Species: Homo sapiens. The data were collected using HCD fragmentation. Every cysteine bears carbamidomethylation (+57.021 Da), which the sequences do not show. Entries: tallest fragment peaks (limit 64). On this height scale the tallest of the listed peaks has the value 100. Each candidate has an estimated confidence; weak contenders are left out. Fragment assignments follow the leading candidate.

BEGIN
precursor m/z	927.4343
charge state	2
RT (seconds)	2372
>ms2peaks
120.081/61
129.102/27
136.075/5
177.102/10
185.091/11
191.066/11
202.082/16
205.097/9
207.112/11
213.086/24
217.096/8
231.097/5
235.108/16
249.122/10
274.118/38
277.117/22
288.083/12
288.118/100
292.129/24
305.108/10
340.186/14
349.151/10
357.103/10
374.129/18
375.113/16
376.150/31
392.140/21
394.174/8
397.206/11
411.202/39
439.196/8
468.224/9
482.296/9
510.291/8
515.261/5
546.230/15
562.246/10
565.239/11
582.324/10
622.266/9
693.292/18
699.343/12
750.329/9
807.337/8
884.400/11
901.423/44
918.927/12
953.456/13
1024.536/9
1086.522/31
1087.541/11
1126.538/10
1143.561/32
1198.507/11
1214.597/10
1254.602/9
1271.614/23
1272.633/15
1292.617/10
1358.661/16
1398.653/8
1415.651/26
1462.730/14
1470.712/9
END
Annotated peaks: 120.081 = imm. F, 177.102 = int GF-CO, 191.066 = y2, 202.082 = int SN, 205.097 = int GF, 207.112 = a2, 217.096 = b2-H2O, 235.108 = b2, 274.118 = b3-H2O, 288.083 = y3-NH3, 292.129 = b3, 305.108 = y3, 340.186 = int PLE, 349.151 = int SGFG, 374.129 = y4-H2O, 375.113 = y4-NH3, 392.140 = y4, 397.206 = int PLEG, 411.202 = a4, 439.196 = b4, 468.224 = b11-H2O++, 510.291 = int PLEGL, 515.261 = y10++, 562.246 = y6, 565.239 = b6-H2O, 622.266 = b7-H2O, 693.292 = b8-H2O, 807.337 = b10-H2O, 884.400 = y9-NH3, 901.423 = y9, 918.927 = precursor-NH3++, 1126.538 = y12-NH3, 1143.561 = y12, 1214.597 = y13, 1254.602 = y14-NH3, 1271.614 = y14, 1292.617 = b14, 1358.661 = y15, 1398.653 = y16-NH3, 1462.730 = b16
Peptide call: FSGFGSGAGGKPLEGLSNGN[Deamidated] - uncertain, 55% / FSGFGSGAGGKPLEGLSN[Deamidated]GN - uncertain, 45%